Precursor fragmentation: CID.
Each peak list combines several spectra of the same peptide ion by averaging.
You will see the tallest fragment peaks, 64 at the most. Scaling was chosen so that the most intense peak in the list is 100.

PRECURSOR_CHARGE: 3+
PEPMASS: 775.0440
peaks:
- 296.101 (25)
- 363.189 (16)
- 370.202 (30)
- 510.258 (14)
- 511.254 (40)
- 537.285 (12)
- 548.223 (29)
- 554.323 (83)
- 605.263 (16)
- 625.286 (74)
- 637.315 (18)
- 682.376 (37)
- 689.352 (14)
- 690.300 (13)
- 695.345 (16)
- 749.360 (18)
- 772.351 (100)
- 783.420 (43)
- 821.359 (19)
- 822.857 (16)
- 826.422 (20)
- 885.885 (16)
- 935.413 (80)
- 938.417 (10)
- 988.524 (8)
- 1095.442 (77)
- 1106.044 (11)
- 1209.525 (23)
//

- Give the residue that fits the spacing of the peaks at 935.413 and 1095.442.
  A residue mass of 160.031, that of cysteine (C) with carbamidomethylation, matches the observed gap of 160.029.

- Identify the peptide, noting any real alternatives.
  #1 GALQALQTFGQLC(cam)YFDFTSR	confident, 99%

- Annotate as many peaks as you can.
  363.189 is y3, 370.202 is b4, 510.258 is y4, 548.223 is y8^2, 554.323 is b6, 625.286 is y5, 682.376 is b7, 772.351 is y6, 783.420 is b8, 821.359 is y13^2, 935.413 is y7, 1095.442 is y8

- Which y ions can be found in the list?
  y3, y4, y5, y6, y7, y8 and y13.

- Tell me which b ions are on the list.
  b4, b6, b7 and b8.

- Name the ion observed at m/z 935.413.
  What appears at m/z 935.413 is y7, namely the last 7 residues (YFDFTSR), charge 1+.